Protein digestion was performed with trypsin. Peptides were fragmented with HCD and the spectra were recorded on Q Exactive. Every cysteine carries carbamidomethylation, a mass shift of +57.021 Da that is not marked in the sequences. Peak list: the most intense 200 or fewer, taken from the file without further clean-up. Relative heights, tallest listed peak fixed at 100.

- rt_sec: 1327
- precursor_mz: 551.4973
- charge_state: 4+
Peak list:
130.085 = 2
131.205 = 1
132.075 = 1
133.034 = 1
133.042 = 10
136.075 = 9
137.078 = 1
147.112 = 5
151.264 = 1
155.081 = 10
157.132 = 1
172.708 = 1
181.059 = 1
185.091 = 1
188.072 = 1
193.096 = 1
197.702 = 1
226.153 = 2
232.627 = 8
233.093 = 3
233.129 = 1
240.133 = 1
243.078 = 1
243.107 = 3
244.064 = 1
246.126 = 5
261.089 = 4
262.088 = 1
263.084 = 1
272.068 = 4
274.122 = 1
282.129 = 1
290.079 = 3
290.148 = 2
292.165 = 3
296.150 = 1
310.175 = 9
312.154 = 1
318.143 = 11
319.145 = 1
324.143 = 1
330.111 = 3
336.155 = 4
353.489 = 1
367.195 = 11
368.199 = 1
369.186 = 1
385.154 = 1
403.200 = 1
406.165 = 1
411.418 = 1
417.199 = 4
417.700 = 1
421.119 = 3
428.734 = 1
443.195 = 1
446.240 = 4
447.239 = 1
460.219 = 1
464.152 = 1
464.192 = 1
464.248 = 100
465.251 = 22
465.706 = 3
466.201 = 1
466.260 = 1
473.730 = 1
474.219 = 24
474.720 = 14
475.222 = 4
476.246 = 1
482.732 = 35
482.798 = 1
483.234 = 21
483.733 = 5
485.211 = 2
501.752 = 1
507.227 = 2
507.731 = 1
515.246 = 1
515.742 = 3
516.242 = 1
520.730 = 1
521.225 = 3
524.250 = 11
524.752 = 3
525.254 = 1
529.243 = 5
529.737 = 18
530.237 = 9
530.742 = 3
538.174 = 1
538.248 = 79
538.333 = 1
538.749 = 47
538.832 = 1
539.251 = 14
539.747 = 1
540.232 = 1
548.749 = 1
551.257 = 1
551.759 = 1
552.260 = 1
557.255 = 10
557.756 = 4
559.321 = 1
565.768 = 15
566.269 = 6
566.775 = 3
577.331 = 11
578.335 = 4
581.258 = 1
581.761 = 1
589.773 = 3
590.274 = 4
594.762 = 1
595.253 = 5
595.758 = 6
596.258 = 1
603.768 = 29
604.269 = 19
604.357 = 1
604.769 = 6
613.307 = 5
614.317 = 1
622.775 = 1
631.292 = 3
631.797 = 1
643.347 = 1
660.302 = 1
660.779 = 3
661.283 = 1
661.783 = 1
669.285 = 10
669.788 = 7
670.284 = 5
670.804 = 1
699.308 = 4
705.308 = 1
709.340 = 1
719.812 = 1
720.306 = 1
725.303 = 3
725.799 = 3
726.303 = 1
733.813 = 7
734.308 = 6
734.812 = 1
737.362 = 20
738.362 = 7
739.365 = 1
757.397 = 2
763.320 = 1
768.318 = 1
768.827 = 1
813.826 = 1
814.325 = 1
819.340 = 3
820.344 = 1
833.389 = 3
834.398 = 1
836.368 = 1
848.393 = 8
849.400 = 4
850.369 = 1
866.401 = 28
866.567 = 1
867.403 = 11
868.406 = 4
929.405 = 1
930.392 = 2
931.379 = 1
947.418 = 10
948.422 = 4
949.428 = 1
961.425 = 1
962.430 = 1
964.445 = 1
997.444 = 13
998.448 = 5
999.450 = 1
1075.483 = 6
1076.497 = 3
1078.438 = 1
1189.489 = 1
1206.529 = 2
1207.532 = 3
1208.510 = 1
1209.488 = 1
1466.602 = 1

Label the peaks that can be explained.
  130.09 y1-NH3
  133.04 immonium C(cam)
  136.08 immonium Y
  137.08 immonium Y+i
  147.11 y1
  155.08 internal PG
  185.09 internal PS
  226.15 b2
  232.63 y4(2+)
  233.09 internal ME-CO
  233.13 y4(2+)+i
  243.08 internal ME-H2O
  243.11 internal NQ
  246.13 internal CL-CO
  261.09 internal ME
  263.08 internal MM
  272.07 internal EC-H2O
  274.12 internal CL
  290.08 internal EC
  292.17 y2-H2O
  310.18 y2
  318.14 internal PGY
  319.15 internal PGY+i
  367.20 y3
  368.20 y3+i
  369.19 y6(2+)
  417.20 b7(2+)
  417.70 b7(2+)+i
  421.12 internal MEC
  446.24 y4-H2O
  464.25 y4
  465.25 y4+i
  465.71 b8-NH3(2+)
  474.22 b8(2+)
  474.72 b8(2+)+i
  475.22 b8(2+)+2i
  476.25 b4
  485.21 internal PSYH
  529.24 b9-H2O(2+)
  529.74 b9-NH3(2+)
  530.24 b9-NH3(2+)+i
  530.74 b9-NH3(2+)+2i
  538.25 b9(2+)
  538.75 b9(2+)+i
  539.25 b9(2+)+2i
  577.33 y5
  578.34 y5+i
  594.76 b10-H2O(2+)
  595.25 b10-NH3(2+)
  595.76 b10-NH3(2+)+i
  596.26 b10-NH3(2+)+2i
  603.77 b10(2+)
  604.27 b10(2+)+i
  604.77 b10(2+)+2i
  613.31 b5
  660.78 b11-NH3(2+)
  661.28 b11-NH3(2+)+i
  661.78 b11-NH3(2+)+2i
  669.29 b11(2+)
  669.79 b11(2+)+i
  670.28 b11(2+)+2i
  725.30 b12-NH3(2+)
  725.80 b12-NH3(2+)+i
  726.30 b12-NH3(2+)+2i
  733.81 b12(2+)
  734.31 b12(2+)+i
  734.81 b12(2+)+2i
  737.36 y6
  738.36 y6+i
  739.37 y6+2i
  813.83 b13(2+)
  814.33 b13(2+)+i
  833.39 b7
  834.40 b7+i
  848.39 y7-H2O
  849.40 y7-H2O+i
  866.40 y7
  867.40 y7+i
  868.41 y7+2i
  997.44 y8
  998.45 y8+i
  999.45 y8+2i
  1075.48 b9
  1206.53 b10
  1207.53 b10+i
  1466.60 b12

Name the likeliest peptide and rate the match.
KPSYHGYNQMMECLPGYK
Estimated probability: 0.99
Alternatives: none

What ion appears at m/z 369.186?
Peak m/z 369.186 -> y6(2+): the last 6 residues (CLPGYK), charge 2+.

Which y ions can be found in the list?
y1, y2, y3, y4, y5, y6, y7 and y8.

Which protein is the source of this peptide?
Latent-transforming growth factor beta-binding protein 1 (LTBP1, Q14766), residues 600 to 617.